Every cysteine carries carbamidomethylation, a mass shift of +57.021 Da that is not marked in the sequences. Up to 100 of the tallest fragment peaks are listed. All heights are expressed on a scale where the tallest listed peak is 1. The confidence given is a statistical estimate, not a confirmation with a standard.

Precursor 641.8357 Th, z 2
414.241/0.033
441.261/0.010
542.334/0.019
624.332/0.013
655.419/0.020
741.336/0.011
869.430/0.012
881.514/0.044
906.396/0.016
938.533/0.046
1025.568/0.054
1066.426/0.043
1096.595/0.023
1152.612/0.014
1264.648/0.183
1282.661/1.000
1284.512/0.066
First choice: EGASGPELKPAAR - 0.99
Modified residues: none | Calculated monoisotopic mass: 1281.6677 Da | Matched intensity: 79% | Bonds covered: 7 of 12 | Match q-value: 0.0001 | Protein: CUE domain-containing protein (PDIGIT_LOCUS131, A0A9W4U2E6) | Residues: 410-422 | Organism: Periconia digitata | Order not shown by the fragments: E1-G2, P6-E7, P10-R13
Assigned peaks: 414.24 y4, 542.33 y5, 655.42 y6, 881.51 y8, 441.26 y8^2+, 938.53 y9, 1025.57 y10, 1096.60 y11, 741.34 b8, 869.43 b9, 1282.66 parent

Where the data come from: Material from Periconia digitata was analysed. Conditions of this sample: strain: Y3 (CNCM I-4278); material: mycelium. The protein sample was treated with trypsin for digestion. Data acquired on timsTOF Pro.